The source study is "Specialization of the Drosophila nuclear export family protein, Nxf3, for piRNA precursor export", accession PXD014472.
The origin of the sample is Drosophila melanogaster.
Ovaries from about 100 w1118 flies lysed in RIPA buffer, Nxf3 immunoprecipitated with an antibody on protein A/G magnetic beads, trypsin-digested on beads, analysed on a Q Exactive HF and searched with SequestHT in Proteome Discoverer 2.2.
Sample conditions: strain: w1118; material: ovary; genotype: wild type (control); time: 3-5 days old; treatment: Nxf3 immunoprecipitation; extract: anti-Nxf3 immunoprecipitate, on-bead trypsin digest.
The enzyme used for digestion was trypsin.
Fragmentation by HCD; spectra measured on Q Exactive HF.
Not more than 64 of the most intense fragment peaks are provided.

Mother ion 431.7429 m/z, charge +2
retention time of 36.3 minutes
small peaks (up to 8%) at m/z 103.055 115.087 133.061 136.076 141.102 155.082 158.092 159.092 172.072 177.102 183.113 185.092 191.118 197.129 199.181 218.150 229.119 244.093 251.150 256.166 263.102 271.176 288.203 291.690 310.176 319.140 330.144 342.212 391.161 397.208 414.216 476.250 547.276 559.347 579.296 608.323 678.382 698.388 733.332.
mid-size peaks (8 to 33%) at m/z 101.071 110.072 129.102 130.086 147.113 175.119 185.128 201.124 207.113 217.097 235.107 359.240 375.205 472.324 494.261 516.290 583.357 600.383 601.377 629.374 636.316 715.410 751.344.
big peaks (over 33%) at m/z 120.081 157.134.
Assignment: FDQLALR 99%
PTMs: none | Formula: C39H63N11O11 | Error: +0.5 ppm | Matched intensity: 40% | Bond coverage: 6 of 6 | Protein match: Large ribosomal subunit protein eL18 (RpL18, Q9VS34) | Taxon: Drosophila melanogaster | Neutral mass: 861.471 Da | Cleavage: one end was not made by the enzyme | Order not shown by the fragments: none
What each peak is: Imm-F = 120.081 | y1 = 175.119 | y5 = 600.383 | y3 = 359.240 | y6 = 715.410 | y4 = 472.324 | a2 = 235.107 | Imm-Q = 101.071 | y5-NH3 = 583.357 | y2 = 288.203 | b2 = 263.102 | y2-NH3 = 271.176 | y1-NH3 = 158.092 | y6-NH3 = 698.388 | b3 = 391.161 | y3-NH3 = 342.212